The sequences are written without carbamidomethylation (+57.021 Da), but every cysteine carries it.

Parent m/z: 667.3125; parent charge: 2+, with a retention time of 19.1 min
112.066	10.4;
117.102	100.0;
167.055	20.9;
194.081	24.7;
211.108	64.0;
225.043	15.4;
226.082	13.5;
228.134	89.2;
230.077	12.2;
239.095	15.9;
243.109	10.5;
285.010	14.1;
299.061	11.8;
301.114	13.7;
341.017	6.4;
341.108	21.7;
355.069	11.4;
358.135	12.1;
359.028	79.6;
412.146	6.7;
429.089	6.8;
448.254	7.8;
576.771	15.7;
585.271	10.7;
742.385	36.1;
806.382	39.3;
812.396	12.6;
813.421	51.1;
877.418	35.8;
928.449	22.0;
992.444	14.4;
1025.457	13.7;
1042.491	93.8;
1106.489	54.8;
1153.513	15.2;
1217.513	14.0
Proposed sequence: VQNDAGARPTM[Oxidation]AS
Certainty: 99%
Lower-ranked matches: none
PTMs: oxidation on M11 | Molecular formula: C52H88N18O21S | Calculated monoisotopic mass: 1332.6092 Da | Precursor mass error: +0.9 ppm | Protein: Uncharacterized protein (Synpcc7942_1434, Q31NA5) | Cleavage: one end was not made by the enzyme | Stretches of unproven order: V1-Q2, G6-R8, P9-S13
Ion assignments: 211.108 b2-NH3 | 228.134 b2 | 301.114 int(NDA) | 358.135 int(QND) | 742.385 y8-CH4SO | 806.382 y8 | 812.396 b8 | 813.421 y9-CH4SO | 877.418 y9 | 928.449 y10-CH4SO | 992.444 y10 | 1042.491 y11-CH4SO | 1106.489 y11 | 1217.513 y12-NH3

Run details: Sample origin: Synechococcus elongatus PCC 7942 = FACHB-805. Sample details: strain: PCC 7942; material: isolated thylakoid membranes; genotype: wild type; medium: BG11; treatment: growth light (40 µmol photons m-2 s-1); time: 14 days. Cleavage enzyme: trypsin. Which instrument? Q Exactive.